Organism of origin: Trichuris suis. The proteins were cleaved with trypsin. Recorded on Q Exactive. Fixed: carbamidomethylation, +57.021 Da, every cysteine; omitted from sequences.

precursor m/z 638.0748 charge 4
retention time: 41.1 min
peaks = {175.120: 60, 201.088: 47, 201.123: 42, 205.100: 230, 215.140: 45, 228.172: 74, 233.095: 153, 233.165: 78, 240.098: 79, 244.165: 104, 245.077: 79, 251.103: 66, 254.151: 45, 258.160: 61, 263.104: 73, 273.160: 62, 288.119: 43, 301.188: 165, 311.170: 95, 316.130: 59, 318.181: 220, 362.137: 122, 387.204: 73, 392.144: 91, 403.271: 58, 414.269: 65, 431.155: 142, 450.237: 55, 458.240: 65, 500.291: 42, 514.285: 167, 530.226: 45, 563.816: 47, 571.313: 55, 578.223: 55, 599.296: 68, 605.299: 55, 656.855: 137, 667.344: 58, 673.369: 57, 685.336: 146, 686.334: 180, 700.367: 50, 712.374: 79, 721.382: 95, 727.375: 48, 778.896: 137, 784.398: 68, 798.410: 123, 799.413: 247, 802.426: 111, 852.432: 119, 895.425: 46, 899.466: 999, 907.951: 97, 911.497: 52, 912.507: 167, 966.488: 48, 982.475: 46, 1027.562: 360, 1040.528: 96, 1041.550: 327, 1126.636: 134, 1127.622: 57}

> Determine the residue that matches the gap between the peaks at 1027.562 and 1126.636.
The peaks are 99.074 apart, matching valine (V) with residue mass 99.068.

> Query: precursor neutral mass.
Mass (neutral) 2548.270 Da, computed as (m/z − 1.00728) × 4.

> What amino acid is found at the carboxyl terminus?
Residue: lysine (K).

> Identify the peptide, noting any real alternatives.
LGFLSAEQFDEWVKPEQMLGPK 99%

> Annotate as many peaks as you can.
899.47: y8
1027.56: y9
318.18: b3
514.29: y9 2+
301.19: y3
431.16: int. DEW
656.86: y11 2+
778.90: y13 2+
1126.64: y10
852.43: y14 2+
802.43: y7
244.17: y2
907.95: y15-NH3 2+
721.38: y12 2+
392.14: int. FDE
245.08: int. DE
712.37: y12-H2O 2+
228.17: int. VK
263.10: int. FD
784.40: y7-H2O
414.27: y4
273.16: y5 2+
316.13: int. EW
673.37: y6
578.22: int. FDEW
450.24: y8 2+
700.37: b7-H2O
201.09: int. AE
563.82: y10 2+
530.23: int. DEWV
288.12: int. SAE
500.29: b5-H2O
201.12: int. LS

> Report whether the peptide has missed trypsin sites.
No missed cleavages.

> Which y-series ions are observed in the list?
y2, y3, y4, y5, y6, y7, y8, y9, y10, y11, y12, y13 and y14.

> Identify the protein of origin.
fumarate hydratase (M513_11547, A0A085LRI7), residues 1570 to 1591; it is shared, with other genes numbering 1.